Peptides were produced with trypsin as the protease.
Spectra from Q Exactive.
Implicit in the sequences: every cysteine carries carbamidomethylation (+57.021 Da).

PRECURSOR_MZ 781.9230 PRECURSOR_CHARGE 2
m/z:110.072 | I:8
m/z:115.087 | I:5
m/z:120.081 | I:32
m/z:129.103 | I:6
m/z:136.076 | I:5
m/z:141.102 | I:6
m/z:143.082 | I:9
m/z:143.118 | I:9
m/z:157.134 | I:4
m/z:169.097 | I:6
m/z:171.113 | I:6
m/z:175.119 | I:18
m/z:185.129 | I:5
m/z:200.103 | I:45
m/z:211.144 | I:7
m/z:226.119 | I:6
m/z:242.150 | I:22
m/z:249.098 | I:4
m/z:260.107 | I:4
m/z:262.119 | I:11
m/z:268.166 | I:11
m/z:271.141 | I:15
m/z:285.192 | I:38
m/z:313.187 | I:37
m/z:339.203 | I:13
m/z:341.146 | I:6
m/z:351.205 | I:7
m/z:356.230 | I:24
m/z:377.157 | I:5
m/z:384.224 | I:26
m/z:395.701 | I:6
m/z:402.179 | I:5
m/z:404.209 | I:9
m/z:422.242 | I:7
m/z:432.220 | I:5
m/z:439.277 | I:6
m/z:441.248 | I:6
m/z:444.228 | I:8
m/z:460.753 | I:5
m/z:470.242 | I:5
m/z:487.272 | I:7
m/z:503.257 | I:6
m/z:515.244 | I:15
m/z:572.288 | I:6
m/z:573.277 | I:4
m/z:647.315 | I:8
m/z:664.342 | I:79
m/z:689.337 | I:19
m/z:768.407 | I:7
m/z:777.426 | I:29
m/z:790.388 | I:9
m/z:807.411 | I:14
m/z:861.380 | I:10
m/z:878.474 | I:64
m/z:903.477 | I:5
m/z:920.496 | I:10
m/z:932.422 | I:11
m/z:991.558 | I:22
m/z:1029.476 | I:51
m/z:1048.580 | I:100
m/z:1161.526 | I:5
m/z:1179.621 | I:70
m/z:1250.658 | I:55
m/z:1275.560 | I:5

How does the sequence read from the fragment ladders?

A neutral mass of 1561.831 Da follows from the precursor at m/z 781.9230 with charge 2+.

Starting from water plus a proton (19.018), the y series reads from the C-terminus:
y1 175.119: +156.101 = R
y? 664.342: +489.223 = a gap, not read here
y? 777.426: +113.084 = L/I
y? 878.474: +101.048 = T
y? 991.558: +113.084 = L/I
y? 1048.580: +57.022 = G
y? 1179.621: +131.041 = M
y? 1250.658: +71.037 = A
Going from the last y ion to the whole peptide (MH+): 312.18 = a gap, not read here

The b-ion series, read from the N-terminus, with a start of 1.007 (one proton):
b2 143.082: +142.075 = tentatively A + A
b3 200.103: +57.021 = G
b4 313.187: +113.084 = L/I
b5 384.224: +71.037 = A
b7 572.288: +188.064 = a gap, perhaps G + M, or S + T

Combined: [142.075 Da]GLAMGLTL[489.223 Da]R. These steps give only the mass of each gap. L = Leu or Ile.

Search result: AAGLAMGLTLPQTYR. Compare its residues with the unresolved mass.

142.075 = AA (calculated 142.074)
489.223 = PQTY (calculated 489.222)
Its calculated mass is 1561.829 Da, and the precursor gives 1561.831.

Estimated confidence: 0.99
Peak labels: 1048.58 = y9; 664.34 = y5; 1179.62 = y10; 878.47 = y7; 1250.66 = y11; 200.10 = b3; 285.19 = a4; 313.19 = b4; 777.43 = y6; 384.22 = b5; 356.23 = a5; 991.56 = y8; 242.15 = int(AGL); 175.12 = y1; 339.20 = int(LPQ); 143.08 = b2; 143.12 = int(GL-CO); 647.32 = y5-NH3; 487.27 = y8-H2O++; 211.14 = int(LP); 768.41 = b9-H2O; 572.29 = b7; 171.11 = int(GL); 226.12 = int(PQ); 136.08 = immonium Y; 115.09 = a2; 185.13 = int(LA); 157.13 = int(LA-CO); 260.11 = int(AMG)